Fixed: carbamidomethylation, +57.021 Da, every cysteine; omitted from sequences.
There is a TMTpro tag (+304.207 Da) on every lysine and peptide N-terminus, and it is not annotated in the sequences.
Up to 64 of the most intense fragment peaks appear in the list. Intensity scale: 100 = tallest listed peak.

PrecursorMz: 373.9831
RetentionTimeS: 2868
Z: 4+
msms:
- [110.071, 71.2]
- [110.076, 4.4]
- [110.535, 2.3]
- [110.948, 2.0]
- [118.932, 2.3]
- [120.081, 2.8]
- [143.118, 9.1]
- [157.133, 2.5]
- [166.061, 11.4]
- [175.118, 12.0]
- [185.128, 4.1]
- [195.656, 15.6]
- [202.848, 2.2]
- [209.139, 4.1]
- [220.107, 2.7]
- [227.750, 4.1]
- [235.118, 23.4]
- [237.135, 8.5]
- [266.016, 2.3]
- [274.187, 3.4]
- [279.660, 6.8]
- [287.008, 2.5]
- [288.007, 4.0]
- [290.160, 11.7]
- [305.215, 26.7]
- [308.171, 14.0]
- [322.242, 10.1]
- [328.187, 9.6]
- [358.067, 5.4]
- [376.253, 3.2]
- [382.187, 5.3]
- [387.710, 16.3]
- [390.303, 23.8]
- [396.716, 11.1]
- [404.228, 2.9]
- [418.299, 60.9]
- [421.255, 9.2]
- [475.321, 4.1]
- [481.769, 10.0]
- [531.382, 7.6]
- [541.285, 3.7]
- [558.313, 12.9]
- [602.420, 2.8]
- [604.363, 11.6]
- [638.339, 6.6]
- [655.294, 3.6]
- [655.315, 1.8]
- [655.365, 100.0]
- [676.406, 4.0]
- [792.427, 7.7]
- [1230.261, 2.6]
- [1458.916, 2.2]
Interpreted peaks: 175.12 = y1 +R | 274.19 = y2 +V | 421.26 = y3 +F | 558.31 = y4 +H | 279.66 = y4++ | 655.37 = y5 +P | 328.19 = y5++ | 792.43 = y6 +H | 396.72 = y6++ | 481.77 = y8++ +AV | 418.30 = b1 +I | 531.38 = b2 +I | 602.42 = b3 +A | 404.23 = y3-NH3 | 541.29 = y4-NH3 | 638.34 = y5-NH3 | 390.30 = a1 | 157.13 = int(IA-CO) | 185.13 = int(IA) | 209.14 = int(VH-CO) | 235.12 = int(HP) | 237.14 = int(VH) | 308.17 = int(AVH) | 382.19 = int(PHF) | 110.07 = immonium H | 120.08 = immonium F | 305.22 = cleaved tag
Top candidate: IIAVHPHFVR
Estimated probability: 0.99
Other candidates: n/a
Modified residues: only the fixed ones
Formula: C65[13C]7H114N18[15N]2O14
Monoisotopic mass: 1491.8999 Da
Bonds covered: 9 of 9
Protein: Vacuolar protein sorting-associated protein 41 homolog (VPS41, P49754)
Neutral mass: 1491.903 Da
Stretches of unproven order: none

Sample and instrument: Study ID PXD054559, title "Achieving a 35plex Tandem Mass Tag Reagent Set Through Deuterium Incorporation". In terms of species, the sample is from Homo sapiens. Conditions of this sample: material: cells. Proteins were subjected to digestion with trypsin. Tandem mass spectra were obtained by HCD.